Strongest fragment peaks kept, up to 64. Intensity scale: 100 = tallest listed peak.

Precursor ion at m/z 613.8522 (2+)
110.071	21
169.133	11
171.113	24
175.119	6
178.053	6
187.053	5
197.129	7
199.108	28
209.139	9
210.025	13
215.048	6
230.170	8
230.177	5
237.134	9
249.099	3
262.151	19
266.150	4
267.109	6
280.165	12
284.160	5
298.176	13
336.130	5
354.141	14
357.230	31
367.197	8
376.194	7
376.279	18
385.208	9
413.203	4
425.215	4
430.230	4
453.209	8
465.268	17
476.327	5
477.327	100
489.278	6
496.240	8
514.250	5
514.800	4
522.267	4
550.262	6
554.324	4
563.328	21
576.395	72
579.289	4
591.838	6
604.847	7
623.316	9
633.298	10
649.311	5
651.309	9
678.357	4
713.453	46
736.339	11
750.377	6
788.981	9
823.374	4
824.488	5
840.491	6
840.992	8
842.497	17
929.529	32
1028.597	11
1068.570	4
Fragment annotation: 376.279 [y1 +K(tmt)]; 477.327 [y2 +T]; 576.395 [y3 +V]; 713.453 [y4 +H]; 357.230 [y4++]; 842.497 [y5 +E]; 929.529 [y6 +S]; 465.268 [y6++]; 1028.597 [y7 +V]; 514.800 [y7++]; 563.328 [y8++ +P]; 199.108 [b2 +TP]; 298.176 [b3 +V]; 385.208 [b4 +S]; 514.250 [b5 +E]; 651.309 [b6 +H]; 750.377 [b7 +V]; 824.488 [y5-H2O]; 554.324 [y8-H2O++]; 280.165 [b3-H2O]; 367.197 [b4-H2O]; 496.240 [b5-H2O]; 633.298 [b6-H2O]; 171.113 [a2]; 623.316 [a6]; 604.847 [parent-H2O++]; 169.133 [internal PV-CO]; 197.129 [internal PV]; 209.139 [internal HV-CO]; 237.134 [internal HV]; 249.099 [internal EH-H2O]; 266.150 [internal PVS-H2O]; 267.109 [internal EH]; 284.160 [internal PVS]; 336.130 [internal SEH-H2O]; 354.141 [internal SEH]; 413.203 [internal PVSE]; 453.209 [internal VSEH]; 550.262 [internal PVSEH]; 110.071 [imm. H]; 230.170 [whole tag]
Leading candidate: TPVSEHVTK(tmt)
Probability: 99%
Mods: a TMT 6/10/11-plex tag on K9 | Theoretical neutral mass: 1225.6869 Da | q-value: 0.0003 | Protein match: Albumin (Alb, P07724) | Protein's organism: Mus musculus | Order not fixed by the main ion series: none

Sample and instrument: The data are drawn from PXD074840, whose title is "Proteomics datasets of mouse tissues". The material is from Mus musculus. Digestion enzyme: trypsin. Mass spectrometer: Orbitrap Exploris 240. Fragmentation method: HCD.